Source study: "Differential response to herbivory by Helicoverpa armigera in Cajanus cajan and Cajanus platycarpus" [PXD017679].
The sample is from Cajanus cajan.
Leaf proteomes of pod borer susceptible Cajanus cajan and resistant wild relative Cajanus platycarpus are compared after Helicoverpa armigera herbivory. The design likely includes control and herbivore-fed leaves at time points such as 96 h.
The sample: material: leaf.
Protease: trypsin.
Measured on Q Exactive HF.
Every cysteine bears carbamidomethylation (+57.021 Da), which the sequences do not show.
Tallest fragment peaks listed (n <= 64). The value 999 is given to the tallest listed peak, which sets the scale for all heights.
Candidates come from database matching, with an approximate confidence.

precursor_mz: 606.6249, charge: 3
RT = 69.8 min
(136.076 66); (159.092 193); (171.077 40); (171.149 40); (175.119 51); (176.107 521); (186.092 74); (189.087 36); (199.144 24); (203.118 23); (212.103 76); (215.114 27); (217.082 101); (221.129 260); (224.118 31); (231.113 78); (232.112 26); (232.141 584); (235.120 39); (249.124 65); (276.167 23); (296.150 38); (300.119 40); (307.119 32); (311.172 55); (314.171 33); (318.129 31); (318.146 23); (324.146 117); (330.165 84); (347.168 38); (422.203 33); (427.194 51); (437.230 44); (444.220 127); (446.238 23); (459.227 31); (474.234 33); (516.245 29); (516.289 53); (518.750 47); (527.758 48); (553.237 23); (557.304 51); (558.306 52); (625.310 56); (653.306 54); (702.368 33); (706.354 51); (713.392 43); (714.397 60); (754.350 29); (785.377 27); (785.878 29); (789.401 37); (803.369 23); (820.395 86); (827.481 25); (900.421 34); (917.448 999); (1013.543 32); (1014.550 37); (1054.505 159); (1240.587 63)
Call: FTSEIWHPNVYPDGR [99%]
Modifications: none | Intensity explained: 73% | Bond coverage: 10 of 14
Labelled peaks: 917.448 is y8, 232.141 is y2, 221.129 is a2, 159.092 is Imm-W, 1054.505 is y9, 444.220 is y4, 324.146 is WH internal, 217.082 is SE internal, 820.395 is y7, 330.165 is SEI internal, 231.113 is b2-18, 212.103 is PN internal, 136.076 is Imm-Y, 249.124 is b2, 1240.587 is y10, 311.172 is PNV internal, 706.354 is y6, 427.194 is y4-17, 175.119 is y1, 527.758 is y9^2+, 518.750 is y9-18^2+, 437.230 is IWH internal, 300.119 is TSE-18 internal, 171.077 is TS-18 internal, 235.120 is HP internal, 347.168 is y3, 296.150 is WH-28 internal, 189.087 is TS internal, 900.421 is y8-17, 474.234 is PNVY internal, 459.227 is y8^2+, 318.129 is TSE internal, 785.878 is y13^2+ iso1, 516.245 is SEIW internal, 215.114 is y2-17, 785.377 is y13^2+, 318.146 is b3-18, 803.369 is y7-17